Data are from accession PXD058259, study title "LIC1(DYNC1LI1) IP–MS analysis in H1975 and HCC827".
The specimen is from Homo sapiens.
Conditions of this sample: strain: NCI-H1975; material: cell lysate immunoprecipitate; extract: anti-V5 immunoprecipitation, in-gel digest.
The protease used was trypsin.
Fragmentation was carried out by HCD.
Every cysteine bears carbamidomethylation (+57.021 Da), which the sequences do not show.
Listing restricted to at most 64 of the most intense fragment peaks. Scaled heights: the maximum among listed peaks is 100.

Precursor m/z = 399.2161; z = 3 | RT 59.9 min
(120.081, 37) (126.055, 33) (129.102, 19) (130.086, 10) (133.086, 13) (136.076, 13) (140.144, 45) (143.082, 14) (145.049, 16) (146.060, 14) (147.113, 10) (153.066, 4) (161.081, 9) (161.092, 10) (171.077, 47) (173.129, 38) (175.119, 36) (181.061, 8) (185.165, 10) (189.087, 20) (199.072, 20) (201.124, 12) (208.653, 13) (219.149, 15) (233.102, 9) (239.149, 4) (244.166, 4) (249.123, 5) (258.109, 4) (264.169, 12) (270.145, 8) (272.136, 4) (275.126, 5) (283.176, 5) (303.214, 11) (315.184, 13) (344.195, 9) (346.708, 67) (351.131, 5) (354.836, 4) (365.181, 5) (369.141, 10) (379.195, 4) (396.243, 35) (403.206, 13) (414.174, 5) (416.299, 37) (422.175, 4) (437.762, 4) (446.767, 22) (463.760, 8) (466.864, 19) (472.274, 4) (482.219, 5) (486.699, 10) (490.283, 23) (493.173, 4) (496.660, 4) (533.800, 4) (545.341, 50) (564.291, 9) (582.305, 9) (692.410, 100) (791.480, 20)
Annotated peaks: 175.119 [y1], 303.214 [y2], 416.299 [y3], 208.653 [y3^2+], 545.341 [y4], 692.410 [y5], 346.708 [y5^2+], 791.480 [y6], 396.243 [y6^2+], 446.767 [y7^2+], 490.283 [y8^2+], 533.800 [y9^2+], 264.169 [y4-H2O^2+], 437.762 [y7-H2O^2+], 199.072 [b2-H2O], 189.087 [a2], 173.129 [internal TV-CO], 201.124 [internal TV], 120.081 [immonium F]
ID: ESSTVFELKR
Probability: 99%
Runners-up: none
Modified residues: none
Precursor mass error: +1.7 ppm
Explained intensity: 54%
Bond coverage: 9 of 9
From protein: Elongin-B (ELOB, Q15370)
Position in protein: 20-29
Protein's organism: Homo sapiens
Residues the ladder does not order: none